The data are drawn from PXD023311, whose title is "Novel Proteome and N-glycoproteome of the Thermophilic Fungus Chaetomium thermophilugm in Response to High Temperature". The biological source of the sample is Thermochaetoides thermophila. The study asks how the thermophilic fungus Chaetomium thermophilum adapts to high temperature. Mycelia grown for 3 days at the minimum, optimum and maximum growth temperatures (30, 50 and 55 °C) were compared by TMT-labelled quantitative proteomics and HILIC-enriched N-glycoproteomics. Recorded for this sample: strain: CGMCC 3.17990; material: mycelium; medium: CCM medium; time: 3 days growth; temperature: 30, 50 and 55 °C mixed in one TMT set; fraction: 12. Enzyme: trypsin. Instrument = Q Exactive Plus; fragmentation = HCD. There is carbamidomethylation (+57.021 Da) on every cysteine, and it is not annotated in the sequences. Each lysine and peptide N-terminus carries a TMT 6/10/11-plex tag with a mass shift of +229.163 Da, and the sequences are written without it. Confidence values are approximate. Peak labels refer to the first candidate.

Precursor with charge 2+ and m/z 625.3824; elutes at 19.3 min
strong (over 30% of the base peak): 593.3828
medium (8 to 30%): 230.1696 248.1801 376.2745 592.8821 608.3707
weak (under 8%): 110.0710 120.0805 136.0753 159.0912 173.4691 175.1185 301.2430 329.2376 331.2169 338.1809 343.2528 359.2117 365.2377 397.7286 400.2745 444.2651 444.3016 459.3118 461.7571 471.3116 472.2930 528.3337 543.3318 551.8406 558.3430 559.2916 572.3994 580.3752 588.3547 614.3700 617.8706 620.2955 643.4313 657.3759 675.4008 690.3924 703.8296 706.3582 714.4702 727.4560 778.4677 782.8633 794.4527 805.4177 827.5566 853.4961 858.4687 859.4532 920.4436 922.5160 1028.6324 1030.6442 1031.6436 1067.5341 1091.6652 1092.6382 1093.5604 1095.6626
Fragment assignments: intact tag (230.1696); a1 (331.2169); b1 (359.2117); y1 (376.2745); a2 (444.3016); y2-64 (459.3118); b2 (472.2930); b3 (543.3318); y3-64 (572.3994); prec-64^2+ (593.3828); b4 (614.3700); y4-64 (643.4313); y5-64 (714.4702); b5 (727.4560); y5 (778.4677); y6-64 (827.5566)
Best match: EIAALM[Oxidation]K (good, 90%)
Modifications: oxidation on M6 | Molecular formula: C50[13C]8H102N10[15N]2O15S | Calculated mass: 1248.7517 Da | Precursor error: -1.2 ppm | Intensity explained: 47% | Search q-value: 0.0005